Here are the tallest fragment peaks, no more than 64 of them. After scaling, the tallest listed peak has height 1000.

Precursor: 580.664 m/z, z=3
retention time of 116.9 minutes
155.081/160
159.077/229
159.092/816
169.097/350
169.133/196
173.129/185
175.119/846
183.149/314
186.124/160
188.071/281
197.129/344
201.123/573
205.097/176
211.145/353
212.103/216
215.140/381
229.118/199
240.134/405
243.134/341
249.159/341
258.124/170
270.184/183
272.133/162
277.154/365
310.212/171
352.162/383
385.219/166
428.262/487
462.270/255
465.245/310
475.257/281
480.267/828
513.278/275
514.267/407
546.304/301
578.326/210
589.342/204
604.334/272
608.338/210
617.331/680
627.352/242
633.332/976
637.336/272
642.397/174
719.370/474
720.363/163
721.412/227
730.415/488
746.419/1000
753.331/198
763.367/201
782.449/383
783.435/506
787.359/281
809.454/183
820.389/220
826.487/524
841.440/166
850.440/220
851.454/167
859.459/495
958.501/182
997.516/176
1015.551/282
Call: FPLVIAANPALSASNVR (good, 90%)
PTMs: none | Molecular formula: C79H130N22O22 | Theoretical neutral mass: 1738.9730 Da | Intensity explained: 19% | Cleavages seen: 6 of 16 | Protein match: Extra-cytoplasmic Solute Receptor (bug, Q1LJB2) | Protein positions: 135-151 | Neutral mass: 1738.970 Da | Residues whose order the peaks leave open: F1-N8, P9-A10, S14-V16
Fragment matches: 175.119 -> y1, 475.257 -> y4, 546.304 -> y5, 633.332 -> y6, 746.419 -> y7, 826.487 -> b8, 809.454 -> b8-NH3

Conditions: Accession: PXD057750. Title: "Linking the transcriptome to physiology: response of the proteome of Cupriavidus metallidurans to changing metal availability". Species sampled: Cupriavidus metallidurans CH34. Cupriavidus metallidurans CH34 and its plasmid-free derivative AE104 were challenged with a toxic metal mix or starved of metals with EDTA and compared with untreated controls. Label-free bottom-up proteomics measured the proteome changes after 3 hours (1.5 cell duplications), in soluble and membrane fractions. Conditions of this sample: medium: Tris-buffered mineral salt medium with sodium gluconate. Digestion of the proteins employed trypsin. Run on Orbitrap Exploris 480, fragmented with HCD.